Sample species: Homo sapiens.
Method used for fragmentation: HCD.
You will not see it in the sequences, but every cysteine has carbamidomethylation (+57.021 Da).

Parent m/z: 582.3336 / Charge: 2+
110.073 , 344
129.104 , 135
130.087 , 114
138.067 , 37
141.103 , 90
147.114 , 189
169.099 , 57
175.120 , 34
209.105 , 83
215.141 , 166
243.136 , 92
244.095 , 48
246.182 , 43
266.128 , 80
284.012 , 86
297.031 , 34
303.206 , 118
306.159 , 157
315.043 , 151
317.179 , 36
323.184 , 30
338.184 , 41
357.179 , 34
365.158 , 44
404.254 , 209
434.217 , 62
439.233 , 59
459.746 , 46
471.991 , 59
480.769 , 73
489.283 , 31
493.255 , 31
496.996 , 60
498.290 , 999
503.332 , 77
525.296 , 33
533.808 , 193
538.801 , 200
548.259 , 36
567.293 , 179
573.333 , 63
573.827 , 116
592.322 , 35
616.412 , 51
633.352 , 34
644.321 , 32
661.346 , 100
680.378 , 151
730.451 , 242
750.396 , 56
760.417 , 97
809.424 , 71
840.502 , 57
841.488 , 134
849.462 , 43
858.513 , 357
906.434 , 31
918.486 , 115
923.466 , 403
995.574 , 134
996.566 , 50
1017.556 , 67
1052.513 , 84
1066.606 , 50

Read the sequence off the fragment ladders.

The neutral mass calculated from the precursor m/z 582.3336 and charge 2+ is 1162.653 Da.

y series read C-terminus first; origin at water plus a proton (19.018):
y1 147.114: +128.096 = K
y2 246.182: +99.068 = V
y3 303.206: +57.024 = G
y4 404.254: +101.048 = T
y6 616.412: +212.158 = a gap that could be L/I + V
y7 730.451: +114.039 = N
y8 858.513: +128.062 = Q
y9 995.574: +137.061 = H
y10 1066.606: +71.032 = A
From the last y ion to the whole peptide (MH+): 97.05 = P

The b ions, taken from the N-terminus, build up from a proton (1.007):
b2 169.099: +168.092 = a gap that could be A + P
b3 306.159: +137.060 = H
b4 434.217: +128.058 = Q
b5 548.259: +114.042 = N
b6 661.346: +113.087 = L/I
b7 760.417: +99.071 = V
b9 918.486: +158.069 = a gap that could be A + S, or G + T
b10 1017.556: +99.070 = V
MH+ minus water minus the last b ion: 128.09 = K

matched_peptide = PAHQNLVTGVK; calculated_mass = 1162.646 Da. The ladders do not distinguish L from I.

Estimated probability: 0.99
Annotation:
ion	m/z
y9^2	498.29
y8	858.51
imm H	110.07
y7	730.45
y4	404.25
y10^2	533.81
y1	147.11
b3	306.16
y1-H2O	129.10
y8-NH3	841.49
y9	995.57
y3	303.21
precursor-NH3^2	573.83
b9	918.49
y1-NH3	130.09
b6	661.35
b7	760.42
a2	141.10
internal-AH	209.11
internal-HQ	266.13
b10	1017.56
precursor-H2O^2	573.33
b4	434.22
y8-H2O	840.50
b2	169.10
y6	616.41
y10	1066.61
b9^2	459.75
y2	246.18
b5	548.26
a6	633.35
y10-NH3^2	525.30
b6-NH3	644.32
internal-HQNL	493.26
y9-H2O^2	489.28